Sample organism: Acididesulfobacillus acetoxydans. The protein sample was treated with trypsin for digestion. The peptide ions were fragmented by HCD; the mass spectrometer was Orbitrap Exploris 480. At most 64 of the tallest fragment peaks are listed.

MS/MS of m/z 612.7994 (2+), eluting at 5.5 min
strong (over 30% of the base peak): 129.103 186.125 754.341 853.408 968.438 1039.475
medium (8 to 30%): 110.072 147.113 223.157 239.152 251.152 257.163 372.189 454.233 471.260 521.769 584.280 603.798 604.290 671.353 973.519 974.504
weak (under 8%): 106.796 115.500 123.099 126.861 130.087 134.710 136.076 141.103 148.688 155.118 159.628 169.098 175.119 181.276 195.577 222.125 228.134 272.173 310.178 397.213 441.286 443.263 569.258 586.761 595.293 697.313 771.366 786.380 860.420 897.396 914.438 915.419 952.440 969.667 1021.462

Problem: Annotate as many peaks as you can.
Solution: y1 at 147.113, y2 at 310.178, y3 at 397.213, y4 at 454.233, y5 at 569.258, y6 at 697.313, y7 at 754.341, y8 at 853.408, y9 at 968.438, y10 at 1039.475, b2 at 186.125, b3 at 257.163, b4 at 372.189, b5 at 471.260, b8 at 771.366, b10 at 915.419, y1-H2O at 129.103, y1-NH3 at 130.087, y10-H2O at 1021.462, b2-NH3 at 169.098, b3-H2O at 239.152, a5 at 443.263, p-H2O++ at 603.798, p-NH3++ at 604.290, Y immonium at 136.076

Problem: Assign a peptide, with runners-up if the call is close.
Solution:
#1 GKADVGQDGSYK [confident, 99%]

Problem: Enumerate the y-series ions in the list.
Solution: y1, y2, y3, y4, y5, y6, y7, y8, y9 and y10.

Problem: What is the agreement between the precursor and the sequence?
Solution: The calculated value is m/z 612.7964, and the resulting error is +4.9 ppm.